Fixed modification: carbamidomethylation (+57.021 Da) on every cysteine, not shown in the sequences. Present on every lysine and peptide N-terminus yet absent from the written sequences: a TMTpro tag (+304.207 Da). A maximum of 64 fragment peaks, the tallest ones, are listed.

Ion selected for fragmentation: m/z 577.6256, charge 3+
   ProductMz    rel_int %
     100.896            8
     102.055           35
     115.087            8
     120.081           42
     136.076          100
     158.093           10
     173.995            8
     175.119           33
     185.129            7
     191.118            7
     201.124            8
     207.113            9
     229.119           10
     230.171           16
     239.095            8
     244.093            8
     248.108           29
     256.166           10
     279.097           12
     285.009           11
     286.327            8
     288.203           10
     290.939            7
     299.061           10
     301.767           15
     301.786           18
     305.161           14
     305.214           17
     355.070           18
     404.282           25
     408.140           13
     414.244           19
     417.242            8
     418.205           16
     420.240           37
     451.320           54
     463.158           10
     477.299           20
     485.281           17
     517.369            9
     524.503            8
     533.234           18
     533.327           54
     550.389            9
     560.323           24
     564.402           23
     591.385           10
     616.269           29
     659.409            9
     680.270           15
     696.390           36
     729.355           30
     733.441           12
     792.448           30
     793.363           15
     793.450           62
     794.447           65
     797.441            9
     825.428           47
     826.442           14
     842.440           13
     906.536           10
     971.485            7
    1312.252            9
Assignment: DLYEILM(ox)DENR, probability 0.99
Molecular formula: C68[13C]7H120N16[15N]2O26S; Theoretical neutral mass: 1729.8517 Da; Precursor error: +1.9 ppm; Matched intensity: 41%; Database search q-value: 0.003; Precursor neutral mass: 1729.855 Da; Order not fixed by the main ion series: E9-N10
Ions assigned:
102.055  Imm-E
136.076  Imm-Y
158.093  y1-NH3
175.119  y1
305.214  tag ion
418.205  y3
420.240  b1
533.234  y4
533.327  b2
616.269  y5-CH4SO
680.270  y5
696.390  b3
729.355  y6-CH4SO
793.363  y6
797.441  a4
825.428  b4
842.440  y7-CH4SO
971.485  y8-CH4SO

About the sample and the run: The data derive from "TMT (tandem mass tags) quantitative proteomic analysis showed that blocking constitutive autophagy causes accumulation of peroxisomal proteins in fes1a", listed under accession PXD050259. Sample from Arabidopsis thaliana. The sample: material: seedlings; medium: MS solid medium. Digestion: trypsin. Setup: Q Exactive HF, HCD.